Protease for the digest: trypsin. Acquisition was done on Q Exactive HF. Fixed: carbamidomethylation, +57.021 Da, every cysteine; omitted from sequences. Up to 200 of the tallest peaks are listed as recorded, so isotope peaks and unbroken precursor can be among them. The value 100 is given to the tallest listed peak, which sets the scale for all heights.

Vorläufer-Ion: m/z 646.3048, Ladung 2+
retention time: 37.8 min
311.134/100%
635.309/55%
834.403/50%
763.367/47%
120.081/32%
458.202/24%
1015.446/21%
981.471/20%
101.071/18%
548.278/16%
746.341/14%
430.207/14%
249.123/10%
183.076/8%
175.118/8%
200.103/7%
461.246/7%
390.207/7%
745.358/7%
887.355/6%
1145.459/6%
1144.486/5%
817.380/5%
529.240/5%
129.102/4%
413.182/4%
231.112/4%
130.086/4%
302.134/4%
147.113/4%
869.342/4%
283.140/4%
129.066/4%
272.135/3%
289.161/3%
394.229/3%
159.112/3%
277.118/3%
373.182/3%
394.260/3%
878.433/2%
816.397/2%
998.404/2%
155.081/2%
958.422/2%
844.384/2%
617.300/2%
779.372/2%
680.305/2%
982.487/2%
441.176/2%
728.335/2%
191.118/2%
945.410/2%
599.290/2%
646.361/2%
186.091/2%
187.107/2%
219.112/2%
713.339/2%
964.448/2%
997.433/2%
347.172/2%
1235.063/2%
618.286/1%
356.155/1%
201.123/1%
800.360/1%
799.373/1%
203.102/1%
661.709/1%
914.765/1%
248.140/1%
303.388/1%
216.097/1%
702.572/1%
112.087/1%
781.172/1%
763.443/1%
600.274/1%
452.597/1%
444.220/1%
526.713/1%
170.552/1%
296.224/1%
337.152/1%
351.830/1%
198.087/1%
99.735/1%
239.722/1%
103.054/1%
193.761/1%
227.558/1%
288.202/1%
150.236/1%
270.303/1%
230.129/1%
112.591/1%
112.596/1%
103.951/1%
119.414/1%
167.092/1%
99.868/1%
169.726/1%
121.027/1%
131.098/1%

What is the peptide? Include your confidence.
(-17.03)-QAQFAQSSATNR
ID confidence: confident, 99%
Other contenders: none close

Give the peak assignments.
311.134 b3; 635.309 y6; 834.403 y8; 763.367 y7; 120.081 Imm-F; 458.202 b4; 981.471 y9; 101.071 Imm-Q; 548.278 y5; 746.341 y7-NH3; 430.207 a4; 183.076 b2; 175.118 y1; 200.103 AQ internal; 461.246 y4; 390.207 y3; 745.358 y7-H2O; 817.380 y8-NH3; 529.240 b5; 283.140 a3; 272.135 y2-NH3; 289.161 y2; 373.182 y3-NH3; 816.397 y8-H2O; 155.081 a2; 617.300 y6-H2O; 441.176 b4-NH3; 191.118 FA-CO internal; 219.112 FA internal; 964.448 y9-NH3; 347.172 AQF internal; 618.286 y6-NH3; 216.097 QS internal; 112.087 Imm-R-NH3; 444.220 y4-NH3; 198.087 QS-H2O internal

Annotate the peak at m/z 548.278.
Identity of m/z 548.278: y5 - the last 5 residues (SATNR), charge 1+.

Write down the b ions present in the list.
b2, b3, b4 and b5.